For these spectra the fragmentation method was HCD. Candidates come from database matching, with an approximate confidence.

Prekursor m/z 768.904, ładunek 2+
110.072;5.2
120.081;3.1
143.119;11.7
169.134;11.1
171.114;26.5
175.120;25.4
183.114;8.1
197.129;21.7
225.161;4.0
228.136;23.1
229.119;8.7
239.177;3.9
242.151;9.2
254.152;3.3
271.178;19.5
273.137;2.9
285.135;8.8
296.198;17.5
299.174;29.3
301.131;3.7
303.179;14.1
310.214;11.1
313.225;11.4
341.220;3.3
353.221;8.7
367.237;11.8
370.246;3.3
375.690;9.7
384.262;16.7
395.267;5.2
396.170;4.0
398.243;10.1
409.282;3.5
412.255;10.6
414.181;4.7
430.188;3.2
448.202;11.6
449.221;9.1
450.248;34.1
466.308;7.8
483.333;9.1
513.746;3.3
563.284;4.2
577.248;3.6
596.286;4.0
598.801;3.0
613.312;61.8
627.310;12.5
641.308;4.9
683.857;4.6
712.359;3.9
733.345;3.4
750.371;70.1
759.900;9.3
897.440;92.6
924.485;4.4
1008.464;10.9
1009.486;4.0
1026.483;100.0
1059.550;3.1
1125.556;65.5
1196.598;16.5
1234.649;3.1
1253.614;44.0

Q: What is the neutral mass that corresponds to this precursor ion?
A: 1535.793 Da [(m/z − 1.00728) × 2].

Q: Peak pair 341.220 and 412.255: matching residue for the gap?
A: The step is 71.035; alanine (A) has residue mass 71.037 and matches it.

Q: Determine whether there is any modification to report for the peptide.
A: No reportable modification.

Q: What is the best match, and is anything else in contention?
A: LGLGAVEFHYFQR, very high, 99%

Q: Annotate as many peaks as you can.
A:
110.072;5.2 [H immonium]
120.081;3.1 [F immonium]
143.119;11.7 [a2]
169.134;11.1 [n/a]
171.114;26.5 [b2]
175.120;25.4 [y1]
183.114;8.1 [n/a]
197.129;21.7 [n/a]
225.161;4.0 [n/a]
228.136;23.1 [internal GLG]
229.119;8.7 [internal VE]
239.177;3.9 [n/a]
242.151;9.2 [internal LGA]
254.152;3.3 [n/a]
271.178;19.5 [n/a]
273.137;2.9 [internal HY-CO]
285.135;8.8 [internal FH]
296.198;17.5 [n/a]
299.174;29.3 [internal GLGA]
301.131;3.7 [internal HY]
303.179;14.1 [y2]
310.214;11.1 [n/a]
313.225;11.4 [a4]
341.220;3.3 [b4]
353.221;8.7 [n/a]
367.237;11.8 [n/a]
370.246;3.3 [n/a]
375.690;9.7 [n/a]
384.262;16.7 [a5]
395.267;5.2 [n/a]
396.170;4.0 [internal EFH-H2O]
398.243;10.1 [n/a]
409.282;3.5 [n/a]
412.255;10.6 [b5]
414.181;4.7 [internal EFH]
430.188;3.2 [n/a]
448.202;11.6 [internal FHY]
449.221;9.1 [y6^2]
450.248;34.1 [y3]
466.308;7.8 [n/a]
483.333;9.1 [n/a]
513.746;3.3 [y7^2]
563.284;4.2 [y8^2]
577.248;3.6 [n/a]
596.286;4.0 [y4-NH3]
598.801;3.0 [y9^2]
613.312;61.8 [y4]
627.310;12.5 [y10^2]
641.308;4.9 [n/a]
683.857;4.6 [y11^2]
712.359;3.9 [y12^2]
733.345;3.4 [y5-NH3]
750.371;70.1 [y5]
759.900;9.3 [precursor-H2O^2]
897.440;92.6 [y6]
924.485;4.4 [n/a]
1008.464;10.9 [y7-H2O]
1009.486;4.0 [n/a]
1026.483;100.0 [y7]
1059.550;3.1 [n/a]
1125.556;65.5 [y8]
1196.598;16.5 [y9]
1234.649;3.1 [n/a]
1253.614;44.0 [y10]